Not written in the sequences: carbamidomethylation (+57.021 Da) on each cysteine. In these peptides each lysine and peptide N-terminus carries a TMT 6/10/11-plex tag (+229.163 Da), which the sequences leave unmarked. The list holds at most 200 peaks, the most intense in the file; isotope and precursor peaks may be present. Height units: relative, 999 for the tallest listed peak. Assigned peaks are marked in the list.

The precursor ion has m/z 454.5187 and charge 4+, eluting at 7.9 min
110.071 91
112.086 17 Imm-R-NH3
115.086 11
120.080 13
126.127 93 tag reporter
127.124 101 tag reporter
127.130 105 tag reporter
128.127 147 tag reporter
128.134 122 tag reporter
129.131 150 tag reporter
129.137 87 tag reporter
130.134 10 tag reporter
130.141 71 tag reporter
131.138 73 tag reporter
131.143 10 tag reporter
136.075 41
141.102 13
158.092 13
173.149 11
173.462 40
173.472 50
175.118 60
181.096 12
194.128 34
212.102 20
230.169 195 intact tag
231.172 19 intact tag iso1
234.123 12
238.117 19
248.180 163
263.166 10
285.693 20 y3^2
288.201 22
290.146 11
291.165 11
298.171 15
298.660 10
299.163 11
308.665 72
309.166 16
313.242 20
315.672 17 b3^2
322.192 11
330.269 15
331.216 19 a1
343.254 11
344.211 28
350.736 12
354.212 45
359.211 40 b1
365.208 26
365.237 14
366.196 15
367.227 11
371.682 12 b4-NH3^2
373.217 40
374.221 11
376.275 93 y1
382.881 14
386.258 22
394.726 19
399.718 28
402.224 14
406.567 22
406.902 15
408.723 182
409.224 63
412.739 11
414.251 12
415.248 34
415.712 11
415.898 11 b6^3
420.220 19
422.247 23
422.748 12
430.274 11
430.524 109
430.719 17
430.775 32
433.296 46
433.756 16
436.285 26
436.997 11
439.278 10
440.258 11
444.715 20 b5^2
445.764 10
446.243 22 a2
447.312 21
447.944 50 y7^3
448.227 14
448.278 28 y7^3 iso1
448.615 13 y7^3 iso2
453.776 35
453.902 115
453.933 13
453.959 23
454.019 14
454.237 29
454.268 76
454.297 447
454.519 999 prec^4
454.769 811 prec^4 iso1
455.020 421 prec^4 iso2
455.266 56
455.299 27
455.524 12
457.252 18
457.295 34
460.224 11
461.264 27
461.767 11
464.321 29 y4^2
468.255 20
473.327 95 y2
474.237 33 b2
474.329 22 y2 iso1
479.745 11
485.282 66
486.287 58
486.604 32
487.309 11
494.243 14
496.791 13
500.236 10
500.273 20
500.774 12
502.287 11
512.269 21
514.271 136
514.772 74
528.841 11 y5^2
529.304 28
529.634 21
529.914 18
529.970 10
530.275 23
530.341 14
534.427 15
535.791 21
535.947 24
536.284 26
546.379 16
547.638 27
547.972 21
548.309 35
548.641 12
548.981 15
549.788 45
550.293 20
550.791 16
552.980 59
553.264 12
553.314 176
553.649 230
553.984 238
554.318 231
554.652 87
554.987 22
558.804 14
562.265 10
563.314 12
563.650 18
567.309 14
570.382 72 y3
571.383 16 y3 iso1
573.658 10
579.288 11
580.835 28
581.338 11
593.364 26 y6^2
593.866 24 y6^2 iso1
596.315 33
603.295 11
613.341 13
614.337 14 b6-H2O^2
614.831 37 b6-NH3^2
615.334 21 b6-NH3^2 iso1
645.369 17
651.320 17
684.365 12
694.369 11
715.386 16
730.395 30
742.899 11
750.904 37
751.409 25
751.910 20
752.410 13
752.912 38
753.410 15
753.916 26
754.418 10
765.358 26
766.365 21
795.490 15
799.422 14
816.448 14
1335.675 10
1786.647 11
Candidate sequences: {"EDREEKPPK": 0.99}
Elemental formula: C71[13C]12H138N17[15N]3O24 | Mass error: -2.7 ppm | Matched intensity: 44% | Bonds covered: 8 of 8 | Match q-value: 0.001 | Protein match: RNA helicase (CTHT_0035640, G0S700) | Location: 129-137 | Organism: Chaetomium thermophilum | Precursor neutral mass: 1814.046 Da

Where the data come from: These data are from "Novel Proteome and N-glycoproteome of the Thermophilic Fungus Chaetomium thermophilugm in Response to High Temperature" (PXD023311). Source organism: Thermochaetoides thermophila. Experimental condition: strain: CGMCC 3.17990; material: mycelium; medium: CCM medium; time: 3 days growth; temperature: 30, 50 and 55 °C mixed in one TMT set; fraction: 5. enzyme=trypsin. Instrument = Q Exactive Plus; fragmentation = HCD.